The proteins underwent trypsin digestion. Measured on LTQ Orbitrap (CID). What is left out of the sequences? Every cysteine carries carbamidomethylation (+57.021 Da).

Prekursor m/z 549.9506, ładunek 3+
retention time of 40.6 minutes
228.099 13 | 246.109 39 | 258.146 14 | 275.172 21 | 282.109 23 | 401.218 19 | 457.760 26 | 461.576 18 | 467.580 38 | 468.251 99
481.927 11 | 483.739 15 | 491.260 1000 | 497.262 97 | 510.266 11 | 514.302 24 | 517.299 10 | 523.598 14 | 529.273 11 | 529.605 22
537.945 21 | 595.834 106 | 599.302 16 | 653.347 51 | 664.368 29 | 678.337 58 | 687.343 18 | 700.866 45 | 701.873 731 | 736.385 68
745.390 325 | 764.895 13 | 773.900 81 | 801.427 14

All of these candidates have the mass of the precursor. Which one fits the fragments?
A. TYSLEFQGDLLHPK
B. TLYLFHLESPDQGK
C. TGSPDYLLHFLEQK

C fits best.

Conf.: high, 99%
Interpreted peaks:
mz,ion
701.873,y11++
745.390,y12++
595.834,y9++
468.251,y11+++
497.262,y12+++
773.900,y13++
736.385,y12-H2O++
678.337,b12-H2O++
653.347,y10++
246.109,b3+
664.368,y5+
457.760,y7++
514.302,y8++
275.172,y2+
401.218,y6++
687.343,b12++
483.739,b9-H2O++
801.427,y6+
258.146,y2-NH3+
228.099,b3-H2O+
764.895,y13-H2O++
517.299,y4+